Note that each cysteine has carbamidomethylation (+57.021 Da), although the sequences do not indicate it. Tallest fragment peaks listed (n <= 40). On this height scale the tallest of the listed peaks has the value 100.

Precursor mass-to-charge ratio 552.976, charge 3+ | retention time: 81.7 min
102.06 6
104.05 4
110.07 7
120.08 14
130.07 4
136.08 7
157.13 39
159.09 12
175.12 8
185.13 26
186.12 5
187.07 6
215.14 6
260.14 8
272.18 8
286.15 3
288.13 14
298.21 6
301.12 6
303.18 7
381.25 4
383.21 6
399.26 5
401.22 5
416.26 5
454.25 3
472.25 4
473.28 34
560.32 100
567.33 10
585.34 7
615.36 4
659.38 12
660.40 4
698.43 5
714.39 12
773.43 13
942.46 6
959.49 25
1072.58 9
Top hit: ALITWIGENVSGLQR
Estimated confidence: confident
Modified residues: none
Bonds covered: 12 of 14
Protein: Coactosin-like protein (COTL1, Q14019)
Residues whose order the peaks leave open: A1-L2, G7-E8
Fragment matches: 560.32 -> y5; 157.13 -> a2; 473.28 -> y4; 185.13 -> b2; 959.49 -> y9; 288.13 -> int TW; 773.43 -> y7; 659.38 -> y6; 159.09 -> W immonium; 567.33 -> b5-H2O; 1072.58 -> y10; 175.12 -> y1; 260.14 -> int TW-CO; 585.34 -> b5; 303.18 -> y2; 187.07 -> int GE; 942.46 -> y9-NH3; 383.21 -> int ITW-H2O; 301.12 -> int GEN; 215.14 -> int IT; 298.21 -> b3; 102.06 -> E immonium; 698.43 -> b6; 399.26 -> b4; 401.22 -> int ITW; 416.26 -> y3; 381.25 -> b4-H2O; 286.15 -> y2-NH3

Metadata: This sample is of Homo sapiens origin. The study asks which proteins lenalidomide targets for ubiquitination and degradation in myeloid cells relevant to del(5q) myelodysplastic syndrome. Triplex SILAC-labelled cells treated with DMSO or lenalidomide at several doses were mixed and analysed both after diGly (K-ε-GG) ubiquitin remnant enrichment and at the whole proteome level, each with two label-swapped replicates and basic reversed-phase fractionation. Sample details: extract: whole proteome; method: triplex SILAC (light/medium/heavy), basic reversed-phase fractionation, Q Exactive; silac mix: light DMSO, medium lenalidomide 1 uM, heavy lenalidomide 10 uM; fraction: 05. These are HCD spectra.